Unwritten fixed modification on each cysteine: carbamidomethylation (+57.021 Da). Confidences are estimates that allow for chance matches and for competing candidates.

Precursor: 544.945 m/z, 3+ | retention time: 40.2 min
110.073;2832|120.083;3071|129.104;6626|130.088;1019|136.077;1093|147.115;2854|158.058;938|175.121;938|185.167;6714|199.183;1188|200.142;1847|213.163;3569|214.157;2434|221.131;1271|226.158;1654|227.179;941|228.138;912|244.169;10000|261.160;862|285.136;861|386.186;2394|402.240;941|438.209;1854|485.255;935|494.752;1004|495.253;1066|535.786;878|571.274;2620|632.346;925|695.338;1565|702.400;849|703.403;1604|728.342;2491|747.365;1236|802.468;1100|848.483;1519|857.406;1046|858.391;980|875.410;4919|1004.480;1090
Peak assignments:
ion	m/z
y1	147.115
y2	244.169
b3	386.186
b13(2+)	695.338
y1-17	130.088
a2	221.131
immonium H	110.073
immonium F	120.083
Proposed sequence: TFHFVDVGGDAKDPK
Assignment confidence: low, 60%
Observed mass: 1631.813 Da

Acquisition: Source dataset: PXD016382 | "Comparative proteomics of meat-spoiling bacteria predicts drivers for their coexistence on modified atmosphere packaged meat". Proteolysis: trypsin. Spectra were acquired by HCD fragmentation; the instrument was Q Exactive HF-X.